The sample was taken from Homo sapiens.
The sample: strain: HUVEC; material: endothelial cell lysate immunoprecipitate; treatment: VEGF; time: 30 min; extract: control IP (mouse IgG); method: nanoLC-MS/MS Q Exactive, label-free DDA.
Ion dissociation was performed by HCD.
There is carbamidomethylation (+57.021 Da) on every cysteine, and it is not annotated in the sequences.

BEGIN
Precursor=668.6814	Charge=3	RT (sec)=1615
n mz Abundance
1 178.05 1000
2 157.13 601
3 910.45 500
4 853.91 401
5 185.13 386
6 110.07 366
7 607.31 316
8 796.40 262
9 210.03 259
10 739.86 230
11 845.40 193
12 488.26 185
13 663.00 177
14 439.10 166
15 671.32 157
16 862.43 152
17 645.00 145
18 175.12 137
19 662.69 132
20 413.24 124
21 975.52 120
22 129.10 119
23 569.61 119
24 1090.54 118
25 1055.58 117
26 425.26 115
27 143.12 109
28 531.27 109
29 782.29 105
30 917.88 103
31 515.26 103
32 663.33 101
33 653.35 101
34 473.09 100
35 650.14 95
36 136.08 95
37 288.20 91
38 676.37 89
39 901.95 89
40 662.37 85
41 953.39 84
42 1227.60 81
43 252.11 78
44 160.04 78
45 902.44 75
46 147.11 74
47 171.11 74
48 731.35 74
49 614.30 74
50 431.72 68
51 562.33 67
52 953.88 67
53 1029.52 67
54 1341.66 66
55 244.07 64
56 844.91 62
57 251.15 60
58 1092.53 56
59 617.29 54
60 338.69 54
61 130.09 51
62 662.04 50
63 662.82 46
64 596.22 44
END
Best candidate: ALIDLHNHDLGENHHLR, 99%
Share of listed intensity explained: 65%; From protein: Polypyrimidine tract-binding protein 1 (PTBP1, P26599); Residues: 533-549; Observed mass: 2003.022 Da
Identified fragments: immonium H at 110.07; int. LG-CO at 143.12; a2 at 157.13; int. LG at 171.11; y1 at 175.12; b2 at 185.13; int. LH at 251.15; int. HN at 252.11; y2 at 288.20; y5^2+ at 338.69; b4 at 413.24; y3 at 425.26; y7^2+ at 431.72; y8^2+ at 488.26; b9^2+ at 515.26; y4 at 562.33; y14^3+ at 569.61; y15^3+ at 607.31; y10^2+ at 614.30; y16^3+ at 645.00; y11-NH3^2+ at 662.82; p-NH3^3+ at 663.00; y11^2+ at 671.32; y5 at 676.37; y12-NH3^2+ at 731.35; y12^2+ at 739.86; y13^2+ at 796.40; y14-H2O^2+ at 844.91; y7-NH3 at 845.40; y14^2+ at 853.91; y7 at 862.43; y15-NH3^2+ at 901.95; y15^2+ at 910.45; y8 at 975.52; b9 at 1029.52; y9 at 1090.54; y10 at 1227.60; y11 at 1341.66